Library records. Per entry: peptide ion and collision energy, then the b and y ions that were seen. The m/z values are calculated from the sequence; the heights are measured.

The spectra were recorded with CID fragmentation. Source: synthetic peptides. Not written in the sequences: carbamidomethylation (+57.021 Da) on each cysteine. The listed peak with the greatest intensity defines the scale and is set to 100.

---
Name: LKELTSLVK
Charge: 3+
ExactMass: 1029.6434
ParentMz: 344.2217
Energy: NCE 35
x: [147.11, 180.14, 223.65, 242.19, 246.18, 274.18, 293.18, 330.72, 336.70, 359.27, 371.23, 393.24, 395.24, 442.78, 446.30, 459.29, 484.31, 547.34, 585.36, 672.39]
relInt: [16, 6, 27, 6, 27, 16, 59, 4, 8, 29, 8, 6, 2, 4, 100, 33, 8, 8, 10, 4]
label: ["y1", "y3++", "y4++", "b2", "y2", "y5++", "b5++", "y6++", "b6++", "y3", "b3", "b7++", "y7++", "b8++", "y4", "y8++", "b4", "y5", "b5", "b6"]

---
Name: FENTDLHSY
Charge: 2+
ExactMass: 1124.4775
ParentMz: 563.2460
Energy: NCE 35
x: [182.08, 269.11, 277.12, 391.16, 406.17, 425.19, 429.19, 472.71, 489.71, 492.21, 519.26, 607.24, 634.28, 720.32, 735.33, 849.37, 857.38, 944.41, 978.42]
relInt: [3, 18, 43, 7, 11, 2, 1, 9, 2, 6, 20, 12, 14, 3, 19, 100, 8, 3, 6]
label: ["y1", "y2", "b2", "b3", "y3", "y7++", "b7++", "b8++", "y8++", "b4", "y4", "b5", "y5", "b6", "y6", "y7", "b7", "b8", "y8"]

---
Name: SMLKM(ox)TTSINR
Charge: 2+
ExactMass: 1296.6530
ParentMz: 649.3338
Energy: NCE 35
x: [219.08, 289.16, 332.16, 402.25, 460.26, 483.76, 489.28, 540.30, 590.33, 605.82, 607.29, 691.37, 708.34, 809.39, 838.41, 966.50, 1009.51, 1079.59]
relInt: [11, 5, 11, 5, 11, 47, 21, 63, 21, 11, 11, 58, 5, 5, 100, 21, 5, 11]
label: ["b2", "y2", "b3", "y3", "b4", "y8++", "y4", "y9++", "y5", "y10++", "b5", "y6", "b6", "b7", "y7", "y8", "b9", "y9"]

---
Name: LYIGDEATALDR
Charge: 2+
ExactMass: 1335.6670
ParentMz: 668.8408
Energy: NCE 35
x: [277.15, 290.15, 390.24, 403.23, 447.26, 474.27, 530.77, 562.29, 575.31, 612.30, 646.35, 691.33, 762.37, 775.39, 863.41, 890.42, 934.45, 947.44, 1047.54, 1060.53, 1162.56, 1223.59]
relInt: [42, 8, 12, 15, 3, 19, 79, 9, 26, 11, 25, 7, 11, 18, 9, 18, 10, 100, 9, 95, 5, 2]
label: ["b2", "y2", "b3", "y3", "b4", "y4", "y10++", "b5", "y5", "y11++", "y6", "b6", "b7", "y7", "b8", "y8", "b9", "y9", "b10", "y10", "b11", "y11"]

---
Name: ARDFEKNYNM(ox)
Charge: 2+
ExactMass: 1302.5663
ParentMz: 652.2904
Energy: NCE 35
x: [228.15, 280.10, 310.15, 343.17, 431.21, 443.16, 481.21, 490.24, 512.75, 538.72, 557.20, 569.77, 616.77, 619.28, 685.30, 747.38, 814.34, 861.42, 961.41, 1024.48, 1138.53]
relInt: [9, 26, 3, 11, 6, 9, 6, 31, 51, 60, 20, 86, 14, 63, 23, 100, 6, 37, 29, 86, 26]
label: ["b2", "y2", "b5++", "b3", "b7++", "y3", "y7++", "b4", "b8++", "y8++", "y4", "b9++", "y9++", "b5", "y5", "b6", "y6", "b7", "y7", "b8", "b9"]

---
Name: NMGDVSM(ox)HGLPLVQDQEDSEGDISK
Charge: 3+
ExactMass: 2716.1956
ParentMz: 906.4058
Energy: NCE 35
x: [303.11, 347.23, 418.14, 425.69, 444.67, 462.26, 490.21, 517.21, 519.28, 529.72, 554.24, 578.25, 604.24, 611.76, 634.79, 648.32, 675.79, 684.33, 725.32, 735.35, 748.36, 805.87, 830.39, 850.38, 869.90, 886.93, 888.33, 915.44, 934.42, 945.36, 979.42, 991.93, 1035.45, 1057.49, 1058.44, 1099.97, 1101.01, 1107.48, 1128.48, 1155.49, 1185.99, 1208.05, 1222.51, 1236.56, 1242.54, 1268.58, 1286.05, 1350.57, 1367.64, 1449.63, 1495.70, 1562.72, 1659.77]
relInt: [1, 5, 2, 2, 2, 5, 2, 7, 8, 3, 2, 5, 3, 2, 9, 6, 20, 24, 16, 12, 21, 11, 100, 18, 25, 15, 54, 2, 6, 2, 13, 6, 3, 4, 83, 13, 17, 12, 7, 4, 14, 9, 23, 54, 20, 14, 13, 23, 9, 7, 3, 2, 5]
label: ["b3", "y3", "b4", "y8++", "b8++", "y4", "y9++", "b5", "y5", "b10++", "y10++", "b11++", "b6", "y11++", "b12++", "y6", "y12++", "b13++", "y13++", "y7", "b14++", "b15++", "y15++", "y8", "b16++", "y16++", "b8", "y17++", "b17++", "b9", "y9", "b18++", "b19++", "y19++", "b10", "b20++", "y20++", "y10", "b21++", "b11", "b22++", "y22++", "y11", "y23++", "b23++", "b12", "b24++", "y12", "b13", "y13", "b14", "y14", "y15"]

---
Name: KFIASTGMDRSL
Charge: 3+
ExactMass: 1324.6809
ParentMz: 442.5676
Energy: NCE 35
x: [245.63, 311.15, 339.67, 390.19, 418.72, 433.71, 476.23, 490.26, 547.32, 554.28, 597.80, 599.30, 621.30, 648.37, 678.32, 705.39]
relInt: [22, 22, 44, 33, 44, 22, 11, 100, 11, 22, 78, 56, 44, 33, 22, 33]
label: ["y4++", "y5++", "y6++", "y7++", "b8++", "y8++", "b9++", "y4", "b5", "b10++", "b11++", "y11++", "y5", "b6", "y6", "b7"]

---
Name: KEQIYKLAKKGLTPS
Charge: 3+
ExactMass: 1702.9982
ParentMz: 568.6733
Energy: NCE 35
x: [203.10, 258.14, 304.15, 365.73, 401.25, 452.27, 457.79, 474.26, 487.79, 499.29, 521.83, 551.83, 602.35, 603.37, 615.88, 644.39, 659.91, 662.35, 700.93, 723.94, 730.45, 751.46, 788.46, 790.45, 801.48, 903.53, 914.57, 974.57, 1102.66]
relInt: [32, 2, 5, 16, 2, 5, 18, 4, 4, 5, 12, 9, 6, 6, 5, 2, 7, 10, 12, 15, 12, 87, 100, 16, 15, 4, 7, 4, 1]
label: ["y2", "b2", "y3", "y7++", "y8++", "b7++", "y9++", "y5", "b8++", "b4", "y10++", "b9++", "y6", "y11++", "b10++", "b11++", "y12++", "b5", "b12++", "y13++", "y7", "b13++", "y14++", "b6", "y8", "b7", "y9", "b8", "b9"]

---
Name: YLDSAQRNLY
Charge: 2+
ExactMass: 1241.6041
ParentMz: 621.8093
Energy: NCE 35
x: [182.08, 277.15, 295.17, 392.18, 409.21, 417.71, 474.73, 479.21, 531.27, 540.28, 550.25, 565.31, 678.31, 693.37, 764.40, 834.41, 851.44, 948.45, 966.46, 1061.54]
relInt: [2, 9, 3, 8, 2, 3, 19, 3, 100, 3, 5, 10, 4, 13, 6, 9, 9, 14, 29, 10]
label: ["y1", "b2", "y2", "b3", "y3", "b7++", "b8++", "b4", "b9++", "y9++", "b5", "y4", "b6", "y5", "y6", "b7", "y7", "b8", "y8", "b9"]

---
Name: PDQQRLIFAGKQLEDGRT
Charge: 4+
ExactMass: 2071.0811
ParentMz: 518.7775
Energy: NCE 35
x: [213.09, 276.17, 313.16, 333.19, 341.15, 345.67, 369.70, 407.88, 409.70, 418.90, 426.24, 445.57, 448.22, 461.59, 469.20, 473.75, 483.27, 499.28, 499.77, 502.26, 535.29, 537.78, 542.30, 563.80, 577.26, 577.99, 580.64, 599.65, 611.31, 620.67, 625.31, 627.85, 651.68, 659.02, 667.86, 690.34, 691.88, 724.40, 738.39, 748.42, 802.45, 818.40, 851.47, 998.54, 1003.52, 1069.58, 1126.60]
relInt: [7, 1, 10, 25, 3, 1, 31, 6, 2, 3, 28, 4, 21, 20, 5, 5, 3, 23, 17, 19, 8, 24, 6, 7, 26, 23, 14, 3, 100, 82, 6, 12, 5, 32, 15, 27, 16, 7, 13, 2, 2, 9, 8, 2, 1, 2, 2]
label: ["b2", "y2", "b5++", "y3", "b3", "y6++", "b6++", "y11+++", "y7++", "b11+++", "b7++", "y12+++", "y4", "b12+++", "b4", "y8++", "y13+++", "b13+++", "b8++", "y9++", "b9++", "y10++", "b14+++", "b10++", "y5", "y15+++", "b15+++", "b16+++", "y11++", "y16+++", "b5", "b11++", "b17+++", "y17+++", "y12++", "y6", "b12++", "y13++", "b6", "b13++", "y14++", "y7", "b7", "b8", "y9", "b9", "b10"]

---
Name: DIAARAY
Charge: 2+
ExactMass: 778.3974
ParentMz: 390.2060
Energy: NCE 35
x: [182.08, 229.12, 253.12, 276.15, 300.16, 371.19, 409.22, 480.26, 527.29, 551.29, 598.33]
relInt: [61, 37, 7, 1, 9, 17, 3, 16, 2, 100, 11]
label: ["y1", "b2", "y2", "y5++", "b3", "b4", "y3", "y4", "b5", "y5", "b6"]

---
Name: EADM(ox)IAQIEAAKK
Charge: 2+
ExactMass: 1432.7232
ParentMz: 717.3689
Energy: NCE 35
x: [275.21, 346.24, 417.28, 463.15, 546.32, 559.82, 576.23, 617.33, 644.32, 647.27, 652.85, 659.41, 775.33, 787.47, 858.50, 888.41, 971.59, 1017.46, 1088.49, 1118.62, 1159.53, 1233.65, 1287.62]
relInt: [5, 5, 17, 5, 22, 41, 7, 39, 5, 5, 15, 27, 5, 32, 100, 10, 24, 7, 5, 5, 10, 2, 5]
label: ["y2", "y3", "y4", "b4", "y5", "y10++", "b5", "y11++", "b12++", "b6", "y12++", "y6", "b7", "y7", "y8", "b8", "y9", "b9", "b10", "y10", "b11", "y11", "b12"]